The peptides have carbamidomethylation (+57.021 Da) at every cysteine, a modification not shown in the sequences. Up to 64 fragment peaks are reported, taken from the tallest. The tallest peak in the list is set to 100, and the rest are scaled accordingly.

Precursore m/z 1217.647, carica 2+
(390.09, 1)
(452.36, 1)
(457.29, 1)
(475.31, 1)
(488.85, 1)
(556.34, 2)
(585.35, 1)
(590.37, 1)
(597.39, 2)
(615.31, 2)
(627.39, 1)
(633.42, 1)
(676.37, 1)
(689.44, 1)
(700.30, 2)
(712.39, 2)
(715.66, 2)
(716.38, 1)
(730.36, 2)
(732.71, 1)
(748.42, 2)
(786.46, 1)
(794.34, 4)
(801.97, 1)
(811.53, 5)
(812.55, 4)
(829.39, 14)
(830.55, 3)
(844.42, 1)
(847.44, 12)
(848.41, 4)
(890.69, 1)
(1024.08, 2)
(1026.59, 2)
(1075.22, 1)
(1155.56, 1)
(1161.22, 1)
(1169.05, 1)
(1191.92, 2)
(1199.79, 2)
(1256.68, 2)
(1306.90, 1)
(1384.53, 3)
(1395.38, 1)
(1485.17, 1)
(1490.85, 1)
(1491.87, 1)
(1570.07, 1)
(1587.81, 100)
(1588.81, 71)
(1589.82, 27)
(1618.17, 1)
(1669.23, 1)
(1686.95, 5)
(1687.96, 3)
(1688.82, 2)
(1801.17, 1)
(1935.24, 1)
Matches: {"DGTTLFLVPPSDFLTDVLQVTR": 0.90}
Formula: C111H176N26O35
Calculated monoisotopic mass: 2433.2791 Da
Bonds covered: 3 of 21
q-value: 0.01
Precursor neutral mass: 2433.279 Da
Peptide ends: one end was not made by the enzyme
Residues the ladder does not order: D1-L7, P9-T15, D16-R22
Matched peaks: 730.36 [b(7)-H2O] | 748.42 [b(7)] | 794.34 [y(14) 2+] | 829.39 [b(8)-H2O] | 830.55 [y(7)] | 847.44 [b(8)] | 848.41 [b(8) isotope] | 1026.59 [y(9)-H2O] | 1587.81 [y(14)] | 1588.81 [y(14) isotope] | 1686.95 [y(15)] | 1687.96 [y(15) isotope]

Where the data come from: Sample organism: Arabidopsis thaliana. Enzymatic digestion was performed using trypsin. Acquisition instrument: LTQ Orbitrap Velos. The fragment scans are low resolution (about ±0.5 m/z).